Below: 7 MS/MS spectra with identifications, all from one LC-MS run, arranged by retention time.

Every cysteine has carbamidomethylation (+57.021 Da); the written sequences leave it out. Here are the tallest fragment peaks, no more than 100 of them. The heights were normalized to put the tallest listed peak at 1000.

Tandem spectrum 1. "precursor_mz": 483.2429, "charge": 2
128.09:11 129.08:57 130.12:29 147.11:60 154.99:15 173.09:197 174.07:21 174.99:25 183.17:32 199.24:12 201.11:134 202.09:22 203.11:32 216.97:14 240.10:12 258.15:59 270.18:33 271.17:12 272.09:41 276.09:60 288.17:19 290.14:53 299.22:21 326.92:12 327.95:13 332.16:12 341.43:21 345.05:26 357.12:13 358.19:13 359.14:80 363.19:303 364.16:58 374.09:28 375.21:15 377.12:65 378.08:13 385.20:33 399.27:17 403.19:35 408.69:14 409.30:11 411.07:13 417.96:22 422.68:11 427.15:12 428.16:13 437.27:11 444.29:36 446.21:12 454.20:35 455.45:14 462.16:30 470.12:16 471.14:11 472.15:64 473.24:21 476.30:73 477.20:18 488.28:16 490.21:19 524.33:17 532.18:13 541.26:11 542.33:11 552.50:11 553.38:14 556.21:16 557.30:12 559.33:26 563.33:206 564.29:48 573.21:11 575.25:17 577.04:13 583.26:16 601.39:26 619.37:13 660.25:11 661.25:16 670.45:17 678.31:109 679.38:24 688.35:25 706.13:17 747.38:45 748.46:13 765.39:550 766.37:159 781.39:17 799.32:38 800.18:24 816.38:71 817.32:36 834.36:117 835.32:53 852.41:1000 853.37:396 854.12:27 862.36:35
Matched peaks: y1 at 147.11 | y2 at 276.09 | y3 at 363.19 | y4 at 476.30 | y5 at 563.33 | y6 at 678.31 | y7 at 765.39 | y8 at 852.41 | b2 at 201.11 | b4 at 403.19 | y1-H2O at 129.08 | y2-H2O at 258.15 | y7-H2O at 747.38 | y8-H2O at 834.36 | b2-H2O at 183.17 | b3-H2O at 270.18 | b4-H2O at 385.20 | b5-H2O at 472.15 | a2 at 173.09 | y3 M+1 at 364.16 | b5-H2O M+1 at 473.24 | y4 M+1 at 477.20 | y5 M+1 at 564.29 | y6 M+1 at 679.38 | y7-H2O M+1 at 748.46 | y7 M+1 at 766.37 | y8 M+1 at 853.37
Candidates, best first: {"ISSDSISEK": 0.99}
Matched intensity: 71%
Cleavages seen: 8 of 8
Order taken from the database: none

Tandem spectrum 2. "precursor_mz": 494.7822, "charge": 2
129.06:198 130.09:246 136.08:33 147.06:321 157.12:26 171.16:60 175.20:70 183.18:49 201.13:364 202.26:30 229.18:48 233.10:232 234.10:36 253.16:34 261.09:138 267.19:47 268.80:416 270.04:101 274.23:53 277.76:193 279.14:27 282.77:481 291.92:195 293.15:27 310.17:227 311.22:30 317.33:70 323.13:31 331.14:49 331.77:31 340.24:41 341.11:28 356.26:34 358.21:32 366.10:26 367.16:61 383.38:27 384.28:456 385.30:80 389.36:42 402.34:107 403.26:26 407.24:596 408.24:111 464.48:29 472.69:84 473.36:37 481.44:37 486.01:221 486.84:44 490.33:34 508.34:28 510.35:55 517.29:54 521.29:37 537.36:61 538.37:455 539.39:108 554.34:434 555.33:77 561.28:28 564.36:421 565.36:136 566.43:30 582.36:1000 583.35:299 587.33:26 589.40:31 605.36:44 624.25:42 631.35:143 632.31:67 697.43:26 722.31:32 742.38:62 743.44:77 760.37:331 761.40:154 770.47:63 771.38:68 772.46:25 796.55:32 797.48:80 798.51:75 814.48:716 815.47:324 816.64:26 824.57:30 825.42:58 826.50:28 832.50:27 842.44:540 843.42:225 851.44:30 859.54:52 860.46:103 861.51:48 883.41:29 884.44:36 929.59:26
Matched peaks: y1 at 147.06 | y2 at 310.17 | y3 at 407.24 | y4 at 508.34 | y5 at 605.36 | y7 at 832.50 | b3 at 384.28 | b4 at 481.44 | b5 at 582.36 | b7 at 842.44 | y1-NH3 at 130.09 | y4-H2O at 490.33 | y5-H2O at 587.33 | b2-NH3 at 253.16 | b3-NH3 at 367.16 | b5-H2O at 564.36 | b7-NH3 at 825.42 | a3 at 356.26 | y1-H2O or a1 at 129.06 | p-H2O++ at 486.01 | Imm-Y at 136.08 | b3 M+1 at 385.30 | y3 M+1 at 408.24 | b5 M+1 at 583.35 | b7-NH3 M+1 at 826.50 | b7 M+1 at 843.42
Candidates, best first: {"RLNPTPYK": 0.99}
Matched intensity: 42%
Cleavages seen: 6 of 7
Order taken from the database: L2-N3

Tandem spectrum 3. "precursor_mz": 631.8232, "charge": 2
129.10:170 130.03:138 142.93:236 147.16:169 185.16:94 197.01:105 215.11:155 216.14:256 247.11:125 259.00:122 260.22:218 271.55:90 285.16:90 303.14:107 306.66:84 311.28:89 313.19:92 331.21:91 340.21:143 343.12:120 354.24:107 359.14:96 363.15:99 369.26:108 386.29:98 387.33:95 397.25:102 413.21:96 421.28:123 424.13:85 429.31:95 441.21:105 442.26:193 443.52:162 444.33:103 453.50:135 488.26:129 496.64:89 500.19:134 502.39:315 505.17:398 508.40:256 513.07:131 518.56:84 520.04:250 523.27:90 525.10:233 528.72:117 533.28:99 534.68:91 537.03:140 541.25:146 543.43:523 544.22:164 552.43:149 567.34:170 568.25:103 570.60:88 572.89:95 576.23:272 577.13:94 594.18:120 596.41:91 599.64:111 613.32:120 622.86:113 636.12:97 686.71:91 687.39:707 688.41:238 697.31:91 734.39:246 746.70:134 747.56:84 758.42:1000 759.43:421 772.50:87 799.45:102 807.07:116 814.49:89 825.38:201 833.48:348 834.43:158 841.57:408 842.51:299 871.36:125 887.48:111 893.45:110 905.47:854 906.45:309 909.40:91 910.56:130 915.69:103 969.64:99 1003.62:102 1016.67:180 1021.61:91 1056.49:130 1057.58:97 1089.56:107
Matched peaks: y1 at 147.16 | y2 at 260.22 | y5 at 543.43 | y7 at 687.39 | y8 at 758.42 | y9 at 905.47 | y12++ at 596.41 | b5 at 505.17 | b6 at 576.23 | y1-H2O at 129.10 | y6-NH3 at 613.32 | b4-H2O at 340.21 | b5-NH3 at 488.26 | p-H2O++ at 622.86 | b6 M+1 at 577.13 | y7 M+1 at 688.41 | y8 M+1 at 759.43 | y9 M+1 at 906.45
Candidates, best first: {"AASQM[Oxidation]AGSPSVLK": 0.99}
Matched intensity: 35%
Cleavages seen: 7 of 12
Order taken from the database: A2-Q4, G7-S8, P9-V11

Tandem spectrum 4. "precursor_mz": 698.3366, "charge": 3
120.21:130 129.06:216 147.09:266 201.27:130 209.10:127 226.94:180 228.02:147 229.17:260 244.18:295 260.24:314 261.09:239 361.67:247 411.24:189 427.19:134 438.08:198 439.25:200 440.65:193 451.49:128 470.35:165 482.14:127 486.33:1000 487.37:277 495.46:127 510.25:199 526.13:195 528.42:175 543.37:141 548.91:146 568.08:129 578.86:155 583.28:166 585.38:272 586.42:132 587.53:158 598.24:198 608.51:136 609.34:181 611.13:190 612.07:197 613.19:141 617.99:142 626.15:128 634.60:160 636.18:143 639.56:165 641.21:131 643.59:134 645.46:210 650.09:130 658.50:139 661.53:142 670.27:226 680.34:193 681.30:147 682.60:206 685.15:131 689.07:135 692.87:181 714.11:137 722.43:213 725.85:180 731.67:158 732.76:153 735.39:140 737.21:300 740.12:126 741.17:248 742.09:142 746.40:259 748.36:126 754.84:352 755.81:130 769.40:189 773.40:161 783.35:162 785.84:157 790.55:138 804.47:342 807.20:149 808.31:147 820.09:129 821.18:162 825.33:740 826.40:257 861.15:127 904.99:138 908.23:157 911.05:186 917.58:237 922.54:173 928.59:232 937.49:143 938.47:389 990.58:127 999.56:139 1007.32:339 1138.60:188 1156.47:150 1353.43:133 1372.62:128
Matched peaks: y1 at 147.09 | y2 at 260.24 | y4 at 486.33 | y5 at 585.38 | y6 at 722.43 | y8 at 937.49 | b4 at 439.25 | b5 at 510.25 | b8 at 825.33 | b9 at 938.47 | b11 at 1156.47 | b14++ at 754.84 | b15++ at 804.47 | b17++ at 917.58 | a6 at 583.28 | y4 M+1 at 487.37 | y5 M+1 at 586.42 | b8 M+1 at 826.40
Candidates, best first: {"GEDHATDVLSMSQHVPELK": 0.99}
Matched intensity: 29%
Cleavages seen: 10 of 18
Order taken from the database: G1-H4, T6-V8, S10-M11, S12-Q13, P16-E17

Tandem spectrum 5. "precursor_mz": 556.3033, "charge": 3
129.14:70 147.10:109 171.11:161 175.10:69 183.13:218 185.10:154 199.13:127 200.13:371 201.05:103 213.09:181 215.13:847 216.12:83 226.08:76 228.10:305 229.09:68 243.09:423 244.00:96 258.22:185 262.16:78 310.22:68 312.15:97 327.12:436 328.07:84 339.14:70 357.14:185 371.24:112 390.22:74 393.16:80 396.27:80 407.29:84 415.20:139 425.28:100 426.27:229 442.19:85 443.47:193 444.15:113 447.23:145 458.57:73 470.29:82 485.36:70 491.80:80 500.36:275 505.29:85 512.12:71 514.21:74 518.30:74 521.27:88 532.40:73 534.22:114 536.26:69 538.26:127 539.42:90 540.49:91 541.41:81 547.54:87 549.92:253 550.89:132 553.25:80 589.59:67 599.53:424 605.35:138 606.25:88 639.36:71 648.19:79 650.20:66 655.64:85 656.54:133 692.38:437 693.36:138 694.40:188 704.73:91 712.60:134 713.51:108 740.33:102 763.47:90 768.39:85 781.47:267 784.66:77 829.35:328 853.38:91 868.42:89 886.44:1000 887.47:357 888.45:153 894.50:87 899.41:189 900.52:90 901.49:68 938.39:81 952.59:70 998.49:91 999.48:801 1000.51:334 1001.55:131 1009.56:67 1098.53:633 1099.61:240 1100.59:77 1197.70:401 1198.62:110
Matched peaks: y1 at 175.10 | y2 at 262.16 | y3 at 390.22 | y4 at 447.23 | y5 at 534.22 | y7 at 692.38 | y8 at 763.47 | y12 at 1197.70 | y12++ at 599.53 | b2 at 258.22 | b3 at 357.14 | b4 at 470.29 | b13++ at 639.36 | b3-H2O at 339.14 | y7 M+1 at 693.36 | y12 M+1 at 1198.62
Candidates, best first: {"EKVIFVMGATGSGKSR": 0.98}
Matched intensity: 16%
Cleavages seen: 10 of 15
Species: Arabidopsis thaliana
Order taken from the database: E1-K2, F5-G8, T10-G11

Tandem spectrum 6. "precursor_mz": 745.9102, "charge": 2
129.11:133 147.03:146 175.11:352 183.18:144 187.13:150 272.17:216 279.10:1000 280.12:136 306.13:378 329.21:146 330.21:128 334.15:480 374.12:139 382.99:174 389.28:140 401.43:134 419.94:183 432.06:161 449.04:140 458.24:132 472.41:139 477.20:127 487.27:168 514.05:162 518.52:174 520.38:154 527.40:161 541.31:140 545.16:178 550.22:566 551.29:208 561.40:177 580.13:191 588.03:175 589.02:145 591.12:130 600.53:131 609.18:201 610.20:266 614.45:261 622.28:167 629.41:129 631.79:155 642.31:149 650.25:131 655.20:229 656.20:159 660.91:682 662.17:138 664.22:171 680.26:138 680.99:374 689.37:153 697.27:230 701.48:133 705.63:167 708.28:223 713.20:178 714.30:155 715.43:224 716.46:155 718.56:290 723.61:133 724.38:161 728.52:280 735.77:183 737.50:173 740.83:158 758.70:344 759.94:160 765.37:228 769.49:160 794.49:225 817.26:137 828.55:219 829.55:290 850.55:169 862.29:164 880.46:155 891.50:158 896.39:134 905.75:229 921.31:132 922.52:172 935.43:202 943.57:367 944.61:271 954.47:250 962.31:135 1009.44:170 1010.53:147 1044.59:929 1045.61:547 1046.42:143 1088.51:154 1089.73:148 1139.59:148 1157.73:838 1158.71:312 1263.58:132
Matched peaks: y1 at 175.11 | y2 at 272.17 | y5 at 614.45 | y6 at 715.43 | y7 at 829.55 | y8 at 943.57 | y8++ at 472.41 | y9 at 1044.59 | y10 at 1157.73 | b2 at 334.15 | a2 at 306.13 | a4 at 520.38 | y8 M+1 at 944.61 | y9 M+1 at 1045.61 | y10 M+1 at 1158.71
Candidates, best first: {"FWLTNNTTIKPR": 0.99}
Matched intensity: 26%
Cleavages seen: 8 of 11
Order taken from the database: F1-W2, T8-K10

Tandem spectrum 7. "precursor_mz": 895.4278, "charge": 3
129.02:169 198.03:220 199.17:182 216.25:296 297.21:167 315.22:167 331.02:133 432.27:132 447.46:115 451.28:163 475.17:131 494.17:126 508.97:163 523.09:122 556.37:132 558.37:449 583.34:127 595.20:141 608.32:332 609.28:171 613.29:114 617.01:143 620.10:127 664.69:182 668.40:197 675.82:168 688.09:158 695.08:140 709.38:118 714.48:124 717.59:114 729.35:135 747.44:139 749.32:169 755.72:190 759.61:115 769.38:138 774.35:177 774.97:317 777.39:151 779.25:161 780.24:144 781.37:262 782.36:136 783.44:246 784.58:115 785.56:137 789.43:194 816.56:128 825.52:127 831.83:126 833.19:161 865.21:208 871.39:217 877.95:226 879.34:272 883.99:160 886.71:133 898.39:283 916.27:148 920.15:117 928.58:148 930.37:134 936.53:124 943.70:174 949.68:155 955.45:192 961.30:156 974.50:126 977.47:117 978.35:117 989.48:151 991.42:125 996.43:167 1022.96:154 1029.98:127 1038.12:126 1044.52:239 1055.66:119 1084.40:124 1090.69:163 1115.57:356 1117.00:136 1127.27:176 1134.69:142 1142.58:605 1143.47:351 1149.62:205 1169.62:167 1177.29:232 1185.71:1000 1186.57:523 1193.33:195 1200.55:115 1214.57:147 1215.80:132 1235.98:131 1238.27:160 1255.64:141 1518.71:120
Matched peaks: y6 at 668.40 | y7 at 783.44 | y8 at 898.39 | y10 at 1142.58 | y11 at 1255.64 | y14++ at 785.56 | y21++ at 1185.71 | b2 at 216.25 | b3 at 315.22 | b7 at 759.61 | b10 at 1115.57 | b10++ at 558.37 | b3-H2O at 297.21 | y4 or b9++ at 494.17 | y7 M+1 at 784.58 | y10 M+1 at 1143.47
Candidates, best first: {"NTVPPIHIDQENAIDEDDSSYALK": 0.99}
Matched intensity: 26%
Cleavages seen: 9 of 23
Order taken from the database: N1-T2, P4-H7, I8-Q10, E11-A13, D15-E16, S19-K24

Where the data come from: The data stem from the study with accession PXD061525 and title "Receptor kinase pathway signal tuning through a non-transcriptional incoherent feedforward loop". Source organism: Arabidopsis thaliana. The study asks how CLE45 peptide signalling through the receptor kinase BAM3 regulates its downstream effector MAKR5 in Arabidopsis vascular development. MAKR5-GFP was immunoprecipitated from wild-type or bam3-2 backgrounds after mock or CLE45 treatment in three experiments (roots, seedlings, VISUAL-assay cotyledons). Interactors and MAKR5 phosphorylation were analysed by LC-MS/MS. Proteolytic enzyme: trypsin. Tandem mass spectra were obtained on Orbitrap Fusion. The fragment scans are low resolution (about ±0.5 m/z).